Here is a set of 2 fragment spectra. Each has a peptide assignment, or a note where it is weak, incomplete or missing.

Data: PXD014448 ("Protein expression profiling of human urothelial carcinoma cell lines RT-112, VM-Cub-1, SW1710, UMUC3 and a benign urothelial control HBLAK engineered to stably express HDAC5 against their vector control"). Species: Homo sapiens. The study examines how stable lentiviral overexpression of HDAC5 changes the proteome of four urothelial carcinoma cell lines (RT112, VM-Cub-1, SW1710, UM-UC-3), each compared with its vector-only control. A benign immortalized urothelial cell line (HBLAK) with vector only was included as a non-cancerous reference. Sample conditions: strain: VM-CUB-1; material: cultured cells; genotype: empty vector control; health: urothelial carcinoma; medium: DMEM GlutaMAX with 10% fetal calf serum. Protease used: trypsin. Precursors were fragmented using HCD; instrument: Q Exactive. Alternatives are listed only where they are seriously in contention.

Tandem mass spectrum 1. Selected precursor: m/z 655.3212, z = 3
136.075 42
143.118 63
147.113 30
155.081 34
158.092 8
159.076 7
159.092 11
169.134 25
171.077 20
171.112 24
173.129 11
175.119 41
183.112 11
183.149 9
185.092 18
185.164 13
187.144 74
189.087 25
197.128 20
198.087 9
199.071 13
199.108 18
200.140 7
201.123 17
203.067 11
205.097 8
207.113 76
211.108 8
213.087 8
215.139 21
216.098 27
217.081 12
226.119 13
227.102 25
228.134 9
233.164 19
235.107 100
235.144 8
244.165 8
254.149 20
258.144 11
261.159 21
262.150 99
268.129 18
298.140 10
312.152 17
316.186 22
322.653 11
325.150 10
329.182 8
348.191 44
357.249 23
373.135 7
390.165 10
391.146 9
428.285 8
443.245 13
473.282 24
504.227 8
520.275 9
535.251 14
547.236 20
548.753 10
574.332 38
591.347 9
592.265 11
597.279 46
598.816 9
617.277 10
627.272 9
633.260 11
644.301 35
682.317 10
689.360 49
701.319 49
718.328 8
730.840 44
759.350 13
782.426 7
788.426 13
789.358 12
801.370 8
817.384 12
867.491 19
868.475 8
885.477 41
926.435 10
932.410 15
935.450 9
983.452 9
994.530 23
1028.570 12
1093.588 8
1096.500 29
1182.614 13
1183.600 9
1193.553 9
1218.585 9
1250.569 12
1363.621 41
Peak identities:
175.12,y1
262.15,y2
644.30,y6
322.65,y6 2+
701.32,y7
926.44,y9
983.45,y10
1096.50,y11
548.75,y11 2+
1193.55,y12
597.28,y12 2+
1250.57,y13
1363.62,y14
682.32,y14 2+
730.84,y15 2+
759.35,y16 2+
235.11,b2
348.19,b3
158.09,y1-NH3
627.27,y6-NH3
617.28,y13-NH3 2+
207.11,a2
254.15,VGP internal
268.13,GPP(ox) internal
325.15,GPP(ox)G internal
373.14,P(ox)GDS internal
535.25,PP(ox)GPP(ox)G internal
Proposed sequence: SFIVGPP(ox)GPP(ox)GPQGPP(ox)GDSR, 70% / something unlisted, 30%

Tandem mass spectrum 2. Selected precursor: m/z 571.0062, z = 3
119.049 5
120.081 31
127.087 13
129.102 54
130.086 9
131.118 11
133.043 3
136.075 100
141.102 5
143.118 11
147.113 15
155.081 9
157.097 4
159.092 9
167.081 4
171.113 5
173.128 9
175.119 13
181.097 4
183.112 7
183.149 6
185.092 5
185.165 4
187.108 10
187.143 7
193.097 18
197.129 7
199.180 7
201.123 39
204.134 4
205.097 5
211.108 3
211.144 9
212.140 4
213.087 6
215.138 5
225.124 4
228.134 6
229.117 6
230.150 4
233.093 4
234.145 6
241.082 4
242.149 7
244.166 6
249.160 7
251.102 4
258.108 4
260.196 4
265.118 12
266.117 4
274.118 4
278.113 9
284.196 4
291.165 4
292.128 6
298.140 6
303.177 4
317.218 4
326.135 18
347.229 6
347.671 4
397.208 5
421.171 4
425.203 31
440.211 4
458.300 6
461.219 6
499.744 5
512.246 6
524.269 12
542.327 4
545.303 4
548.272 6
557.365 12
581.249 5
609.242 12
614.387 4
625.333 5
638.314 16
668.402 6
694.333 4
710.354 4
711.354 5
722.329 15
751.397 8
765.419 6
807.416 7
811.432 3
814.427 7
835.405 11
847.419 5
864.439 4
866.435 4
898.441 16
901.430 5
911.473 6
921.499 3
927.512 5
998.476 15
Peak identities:
147.11,y1
234.15,y2
347.23,y3
557.37,y5
814.43,b6
927.51,b7
129.10,y1-H2O
130.09,y1-NH3
668.40,y6-NH3
Proposed sequence: KK(cam)ELEEIVQPIISK, 20% / KKELEE(cam)IVQPIISK, 5% / something unlisted, 75%
The fragments leave the site open.